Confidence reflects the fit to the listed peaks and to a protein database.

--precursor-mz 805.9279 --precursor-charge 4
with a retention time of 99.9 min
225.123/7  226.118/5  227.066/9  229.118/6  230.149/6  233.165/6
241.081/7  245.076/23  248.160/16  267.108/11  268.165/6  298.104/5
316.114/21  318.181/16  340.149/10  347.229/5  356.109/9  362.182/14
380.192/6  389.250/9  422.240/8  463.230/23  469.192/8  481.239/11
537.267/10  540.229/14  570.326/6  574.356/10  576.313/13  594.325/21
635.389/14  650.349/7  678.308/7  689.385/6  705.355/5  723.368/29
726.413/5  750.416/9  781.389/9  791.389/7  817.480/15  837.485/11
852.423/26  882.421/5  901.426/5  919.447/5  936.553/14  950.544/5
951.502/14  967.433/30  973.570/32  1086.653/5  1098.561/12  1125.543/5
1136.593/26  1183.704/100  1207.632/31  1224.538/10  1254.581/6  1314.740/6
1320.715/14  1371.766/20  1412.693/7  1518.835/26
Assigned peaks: b2-H2O 225.12 | y2-H2O 230.15 | y2 248.16 | PIG internal 268.17 | DEA-H2O internal 298.10 | DEA internal 316.11 | FGL internal 318.18 | b3-H2O 340.15 | y3 347.23 | b4-H2O 469.19 | b5-H2O 540.23 | y5 574.36 | y6 689.39 | y7 817.48 | b8-H2O 882.42 | y9 973.57 | y10 1086.65 | b10-H2O 1125.54 | y11 1183.70 | b11-H2O 1254.58 | y12 1314.74 | y13 1371.77 | y14 1518.84
ID: ELDEALQTKDEFGLLFGMPIGVKDNIVTK
How sure: 90%
Protein: Glutamyl-tRNA(Gln) amidotransferase subunit A (gatA, A0A0B6ATW1)
Taxon: Priestia megaterium
Precursor neutral mass: 3219.682 Da
Order not shown by the fragments: E1-L15, G21-V22, N25-I26, T28-K29
Probably co-isolated: HELTIEEDAADLDGLNYLAGETVDFVNKK (4+), giving b2 267.11 | b3 380.19 | y3 389.25 | b4 481.24 | b5 594.33 | y5 635.39 | b6 723.37 | y6 750.42 | b8 967.43 | y10 1136.59 | y11 1207.63 | b11 1224.54 | y12 1320.72

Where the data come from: Organism: Priestia megaterium NBRC 15308 = ATCC 14581. Recorded for this sample: strain: NBRC 15308 (ATCC 14581). Proteins were proteolysed with trypsin. These spectra were measured on Q Exactive.